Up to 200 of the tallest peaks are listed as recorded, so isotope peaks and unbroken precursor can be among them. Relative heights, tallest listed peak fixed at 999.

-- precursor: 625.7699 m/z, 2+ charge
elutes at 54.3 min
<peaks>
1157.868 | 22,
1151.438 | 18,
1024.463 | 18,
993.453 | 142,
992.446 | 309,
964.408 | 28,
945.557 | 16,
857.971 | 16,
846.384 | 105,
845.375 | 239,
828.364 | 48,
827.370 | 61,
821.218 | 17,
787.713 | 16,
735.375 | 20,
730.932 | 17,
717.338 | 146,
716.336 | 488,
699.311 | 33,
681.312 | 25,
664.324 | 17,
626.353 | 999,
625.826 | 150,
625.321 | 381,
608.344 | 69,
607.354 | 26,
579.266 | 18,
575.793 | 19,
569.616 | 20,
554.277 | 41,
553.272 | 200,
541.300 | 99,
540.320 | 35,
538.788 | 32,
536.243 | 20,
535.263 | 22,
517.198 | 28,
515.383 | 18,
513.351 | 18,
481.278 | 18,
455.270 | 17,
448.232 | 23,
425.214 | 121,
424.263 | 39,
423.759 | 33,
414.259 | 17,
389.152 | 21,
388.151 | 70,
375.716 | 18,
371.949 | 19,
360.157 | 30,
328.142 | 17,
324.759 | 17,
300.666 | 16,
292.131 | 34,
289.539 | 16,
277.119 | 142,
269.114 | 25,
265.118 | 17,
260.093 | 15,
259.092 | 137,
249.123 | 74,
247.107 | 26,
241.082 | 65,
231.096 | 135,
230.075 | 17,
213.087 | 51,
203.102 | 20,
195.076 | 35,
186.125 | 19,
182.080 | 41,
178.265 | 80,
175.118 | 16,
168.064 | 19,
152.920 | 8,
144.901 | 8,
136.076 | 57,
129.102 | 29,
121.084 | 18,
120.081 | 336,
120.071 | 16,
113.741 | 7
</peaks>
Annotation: y5 716.34, immonium F 120.08, y7 992.45, y6 845.38, y4 553.27, y5 isotope 717.34, internal EF 277.12, y7 isotope 993.45, b2 259.09, a2 231.10, y3 425.21, y6 isotope 846.38, internal EF-CO 249.12, b3-H2O 388.15, b2-H2O 241.08, y6-H2O 827.37, immonium Y 136.08, y1 182.08, y4 isotope 554.28, internal YQ 292.13, y5-NH3 699.31, b4-H2O 517.20, b7-H2O 964.41, y2 269.11, internal YQR 448.23, y4-H2O 535.26, b3-H2O isotope 389.15, y4-NH3 536.24, immonium F isotope 121.08, b2 isotope 260.09
Call: EEFEYQRSY [confident]
Theoretical neutral mass: 1249.5251 Da | Share of listed intensity explained: 54% | Bond coverage: 7 of 8 | Measured neutral mass: 1249.525 Da

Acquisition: Organism(s): Homo sapiens. Sample conditions: clinical group: acute myeloid leukemia; extract: HLA-bound peptides (immunoprecipitation). A protease was not used on the sample before the peptides were measured. Fragmentation by HCD.